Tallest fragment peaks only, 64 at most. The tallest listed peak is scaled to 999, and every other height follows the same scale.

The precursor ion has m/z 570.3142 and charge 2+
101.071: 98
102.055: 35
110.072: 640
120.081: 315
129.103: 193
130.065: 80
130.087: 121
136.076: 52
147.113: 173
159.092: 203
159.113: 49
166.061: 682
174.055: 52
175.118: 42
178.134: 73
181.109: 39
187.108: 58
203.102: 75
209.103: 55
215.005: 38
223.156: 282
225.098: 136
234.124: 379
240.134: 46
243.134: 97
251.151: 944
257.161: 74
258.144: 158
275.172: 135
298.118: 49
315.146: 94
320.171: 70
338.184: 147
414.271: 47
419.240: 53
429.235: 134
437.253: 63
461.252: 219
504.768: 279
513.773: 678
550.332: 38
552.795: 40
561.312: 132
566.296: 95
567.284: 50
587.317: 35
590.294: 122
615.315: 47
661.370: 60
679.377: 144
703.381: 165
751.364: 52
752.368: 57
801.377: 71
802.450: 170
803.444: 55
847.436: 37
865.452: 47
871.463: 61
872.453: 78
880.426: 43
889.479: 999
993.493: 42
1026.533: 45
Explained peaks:
* 889.479 = y7
* 251.151 = b2
* 513.773 = y8^2
* 110.072 = imm. H
* 223.156 = a2
* 504.768 = y8-H2O^2
* 461.252 = y3
* 159.092 = imm. W
* 129.103 = y1-H2O
* 147.113 = y1
* 802.450 = y6
* 703.381 = y5
* 258.144 = y2-NH3
* 338.184 = b3
* 679.377 = b6
* 225.098 = internal HS
* 275.172 = y2
* 429.235 = internal SVLE
* 561.312 = parent-H2O^2
* 590.294 = y4
* 130.087 = y1-NH3
* 101.071 = imm. Q
* 243.134 = internal LE
* 315.146 = internal WQ
* 872.453 = y7-NH3
* 257.161 = y2-H2O
* 320.171 = b3-H2O
* 437.253 = b4
* 871.463 = y7-H2O
* 661.370 = b6-H2O
* 187.108 = internal SV
* 419.240 = b4-H2O
* 159.113 = internal SV-CO
* 865.452 = b7
* 1026.533 = y8
* 550.332 = b5
* 847.436 = b7-H2O
* 102.055 = imm. E
What it could be:
* IHSVLEWQK 0.99
Modifications: none
Calculated monoisotopic mass: 1138.6135 Da
Precursor mass error: +0.3 ppm
Matched intensity: 73%
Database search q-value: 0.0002
Taxon: Gallus gallus
Stretches of unproven order: none

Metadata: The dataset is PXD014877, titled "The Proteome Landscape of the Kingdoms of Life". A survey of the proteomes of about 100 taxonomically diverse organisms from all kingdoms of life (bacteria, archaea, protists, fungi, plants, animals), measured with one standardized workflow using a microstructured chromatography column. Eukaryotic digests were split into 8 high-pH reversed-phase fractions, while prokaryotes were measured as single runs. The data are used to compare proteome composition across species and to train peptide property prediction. The sample: organism: Gallus gallus; fraction: high-pH fraction 7. Digestion of the proteins employed trypsin. Acquisition: HCD on Q Exactive.